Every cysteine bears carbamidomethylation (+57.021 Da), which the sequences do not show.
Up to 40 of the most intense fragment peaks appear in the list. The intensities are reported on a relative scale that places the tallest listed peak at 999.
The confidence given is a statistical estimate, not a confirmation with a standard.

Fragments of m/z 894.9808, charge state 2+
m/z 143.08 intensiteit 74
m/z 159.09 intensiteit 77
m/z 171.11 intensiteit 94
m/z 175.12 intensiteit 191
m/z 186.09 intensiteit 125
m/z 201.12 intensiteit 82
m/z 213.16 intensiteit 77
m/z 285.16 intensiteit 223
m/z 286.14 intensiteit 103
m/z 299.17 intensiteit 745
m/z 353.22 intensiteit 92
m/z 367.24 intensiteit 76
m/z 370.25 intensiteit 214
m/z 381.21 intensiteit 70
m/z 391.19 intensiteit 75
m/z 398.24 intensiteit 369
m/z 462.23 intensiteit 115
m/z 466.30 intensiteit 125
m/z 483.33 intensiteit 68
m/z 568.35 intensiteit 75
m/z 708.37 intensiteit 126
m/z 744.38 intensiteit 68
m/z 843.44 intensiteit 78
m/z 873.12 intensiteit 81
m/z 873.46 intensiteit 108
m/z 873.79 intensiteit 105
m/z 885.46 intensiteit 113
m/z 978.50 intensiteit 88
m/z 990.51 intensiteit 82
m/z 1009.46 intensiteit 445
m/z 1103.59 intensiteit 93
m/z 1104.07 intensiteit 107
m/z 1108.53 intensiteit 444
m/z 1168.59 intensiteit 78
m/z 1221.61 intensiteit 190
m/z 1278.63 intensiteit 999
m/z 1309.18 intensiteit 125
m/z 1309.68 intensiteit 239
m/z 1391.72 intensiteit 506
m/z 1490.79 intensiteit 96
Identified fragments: y1 at 175.12, y3 at 391.19, y4 at 462.23, y6 at 708.37, y9 at 1009.46, y10 at 1108.53, y11 at 1221.61, y12 at 1278.63, y13 at 1391.72, y14 at 1490.79, b2 at 171.11, b3 at 299.17, b4 at 398.24, b6 at 568.35, b4-NH3 at 381.21, a4 at 370.25, internal GQ at 186.09, internal VI at 213.16, internal GQV at 285.16
Likeliest peptide: IGQVIGLVDGEFVASER (confidence 99%)
Elemental formula: C79H129N21O26
Calculated monoisotopic mass: 1787.9418 Da
Precursor error: +3.0 ppm
Bond coverage: 11 of 16
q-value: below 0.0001
Taxon: Frankia alni
Measured neutral mass: 1787.947 Da
Residues whose order the peaks leave open: I1-G2, D9-E11, F12-V13, S15-E16

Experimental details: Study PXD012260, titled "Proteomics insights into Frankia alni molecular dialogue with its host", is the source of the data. Sample organism: Frankia alni ACN14a. Experimental condition: strain: ACN14a. enzyme=trypsin. Instrument: Q Exactive.